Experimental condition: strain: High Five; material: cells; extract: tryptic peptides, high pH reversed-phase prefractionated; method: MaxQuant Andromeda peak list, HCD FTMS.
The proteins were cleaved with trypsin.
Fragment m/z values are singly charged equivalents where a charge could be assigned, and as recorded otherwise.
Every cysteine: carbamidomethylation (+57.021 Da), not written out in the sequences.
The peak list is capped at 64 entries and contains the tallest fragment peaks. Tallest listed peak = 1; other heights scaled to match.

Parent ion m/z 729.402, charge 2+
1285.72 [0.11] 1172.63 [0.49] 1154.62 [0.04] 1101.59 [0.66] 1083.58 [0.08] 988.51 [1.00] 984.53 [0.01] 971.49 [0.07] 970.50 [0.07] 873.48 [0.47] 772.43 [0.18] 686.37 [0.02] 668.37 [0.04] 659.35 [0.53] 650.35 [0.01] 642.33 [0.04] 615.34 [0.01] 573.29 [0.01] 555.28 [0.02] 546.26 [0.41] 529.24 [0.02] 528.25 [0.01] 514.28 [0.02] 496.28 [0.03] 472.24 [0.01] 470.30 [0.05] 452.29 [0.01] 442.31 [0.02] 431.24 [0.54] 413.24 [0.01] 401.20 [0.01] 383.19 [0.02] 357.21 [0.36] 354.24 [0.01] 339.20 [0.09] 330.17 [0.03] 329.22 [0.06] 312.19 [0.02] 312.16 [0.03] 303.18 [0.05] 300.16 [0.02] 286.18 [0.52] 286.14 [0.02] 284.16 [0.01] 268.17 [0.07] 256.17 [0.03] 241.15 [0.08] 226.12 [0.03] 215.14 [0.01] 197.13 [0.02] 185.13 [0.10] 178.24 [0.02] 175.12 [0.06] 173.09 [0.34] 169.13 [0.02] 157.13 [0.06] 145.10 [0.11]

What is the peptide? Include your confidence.
TALAIDTIIN(deam)QQR
Estimated confidence: high

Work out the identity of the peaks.
145.10 -> a_2; 157.13 -> int(AL-CO); 173.09 -> b_2; 175.12 -> y_1; 185.13 -> int(AL); 197.13 -> int(TI-H2O); 215.14 -> int(TI); 256.17 -> int(ALA); 268.17 -> b_3-H2O; 286.18 -> b_3; 300.16 -> int(AID); 303.18 -> y_2; 312.16 -> int(IDT-H2O); 329.22 -> a_4; 330.17 -> int(IDT); 339.20 -> b_4-H2O; 357.21 -> b_4; 401.20 -> int(AIDT); 413.24 -> int(LAID); 431.24 -> y_3; 442.31 -> a_5; 452.29 -> b_5-H2O; 470.30 -> b_5; 528.25 -> y_4-H2O; 529.24 -> y_4-NH3; 546.26 -> y_4; 642.33 -> y_5-NH3; 659.35 -> y_5; 668.37 -> b_7-H2O; 686.37 -> b_7; 772.43 -> y_6; 873.48 -> y_7; 970.50 -> y_8-H2O; 971.49 -> y_8-NH3; 988.51 -> y_8; 1083.58 -> y_9-H2O; 1101.59 -> y_9; 1154.62 -> y_10-H2O; 1172.63 -> y_10; 1285.72 -> y_11

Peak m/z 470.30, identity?
You are looking at b_5 at m/z 470.30, which corresponds to the first 5 residues (TALAI), charge 1+.

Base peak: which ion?
The peak at m/z 988.51 belongs to y_8, i.e. the last 8 residues (DTIINQQR), charge 1+.

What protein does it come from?
ATP synthase subunit alpha (LOC118265881, A0A2H1W1X7, Spodoptera frugiperda), residues 220 to 232; it is shared, with other genes numbering 1.

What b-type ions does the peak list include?
b2, b3, b4, b5 and b7.